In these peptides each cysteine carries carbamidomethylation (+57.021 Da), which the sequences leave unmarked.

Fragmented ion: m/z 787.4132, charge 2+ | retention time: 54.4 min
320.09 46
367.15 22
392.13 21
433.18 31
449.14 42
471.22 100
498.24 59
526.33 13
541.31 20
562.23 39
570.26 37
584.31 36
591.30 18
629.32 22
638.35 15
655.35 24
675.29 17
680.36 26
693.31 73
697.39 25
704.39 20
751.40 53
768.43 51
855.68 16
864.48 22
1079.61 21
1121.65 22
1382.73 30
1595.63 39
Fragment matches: 471.22 -> b4, 693.31 -> y6, 751.40 -> b7-NH3, 768.43 -> b7, 320.09 -> internal-GM[+15.9949]D, 449.14 -> internal-GM[+15.9949]DE, 584.31 -> b5, 680.36 -> b6-NH3, 697.39 -> b6, 629.32 -> y6-CH4SO, 864.48 -> b8-NH3
Leading candidate: NLQDIIAILGM[+15.9949]DEL
Certainty: fairly high
PTMs: oxidation on M11
Elemental formula: C68H116N16O24S
Calculated monoisotopic mass: 1572.8069 Da
Precursor error: +3.1 ppm
Intensity explained: 52%
Bonds covered: 5 of 13
Measured neutral mass: 1572.812 Da
Cleavage: one end was not made by the enzyme

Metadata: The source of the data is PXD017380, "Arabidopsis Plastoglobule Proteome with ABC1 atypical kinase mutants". Sample from Arabidopsis thaliana. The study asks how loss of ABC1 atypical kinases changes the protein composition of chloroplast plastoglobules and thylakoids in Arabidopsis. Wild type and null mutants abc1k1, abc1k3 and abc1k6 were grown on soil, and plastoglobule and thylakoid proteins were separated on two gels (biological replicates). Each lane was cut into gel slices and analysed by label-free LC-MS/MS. Recorded for this sample: strain: Col-0; time: 2.5 weeks growth; medium: soil, 16 hour photoperiod. Peptides were produced with trypsin as the protease. Analysis was carried out on Q Exactive.